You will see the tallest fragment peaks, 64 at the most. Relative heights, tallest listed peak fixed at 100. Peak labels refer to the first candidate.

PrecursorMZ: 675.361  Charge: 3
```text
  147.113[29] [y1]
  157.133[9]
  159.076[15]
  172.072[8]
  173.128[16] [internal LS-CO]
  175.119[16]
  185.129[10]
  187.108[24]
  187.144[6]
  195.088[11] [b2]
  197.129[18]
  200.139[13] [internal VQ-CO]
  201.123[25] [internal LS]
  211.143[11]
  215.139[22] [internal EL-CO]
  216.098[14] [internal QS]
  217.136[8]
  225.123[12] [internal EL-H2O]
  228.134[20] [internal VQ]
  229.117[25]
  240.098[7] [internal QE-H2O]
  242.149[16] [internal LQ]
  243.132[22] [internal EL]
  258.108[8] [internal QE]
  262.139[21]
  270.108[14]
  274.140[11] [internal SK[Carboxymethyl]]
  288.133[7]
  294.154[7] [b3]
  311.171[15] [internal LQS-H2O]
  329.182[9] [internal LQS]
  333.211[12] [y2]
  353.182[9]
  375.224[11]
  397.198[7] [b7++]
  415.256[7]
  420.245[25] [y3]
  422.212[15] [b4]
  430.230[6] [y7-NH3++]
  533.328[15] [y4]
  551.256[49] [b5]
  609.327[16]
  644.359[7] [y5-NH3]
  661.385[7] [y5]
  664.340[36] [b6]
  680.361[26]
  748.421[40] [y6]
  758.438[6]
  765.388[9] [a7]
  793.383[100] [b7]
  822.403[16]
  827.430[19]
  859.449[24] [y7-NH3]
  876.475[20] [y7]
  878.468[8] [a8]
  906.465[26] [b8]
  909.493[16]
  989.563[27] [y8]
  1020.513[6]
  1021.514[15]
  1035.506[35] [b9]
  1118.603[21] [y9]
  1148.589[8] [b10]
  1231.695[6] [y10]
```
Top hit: HGVQELEIELQSQLSK[Carboxymethyl]K, probability 75%
Precursor neutral mass: 2023.061 Da

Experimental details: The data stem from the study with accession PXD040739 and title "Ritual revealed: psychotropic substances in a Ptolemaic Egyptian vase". Experimental condition: material: archaeological vase residue (pulverized pottery); extract: SDS digest with trypsin (S-Trap). Proteolysis: trypsin. The peptide ions were fragmented by HCD; the mass spectrometer was Q Exactive Plus.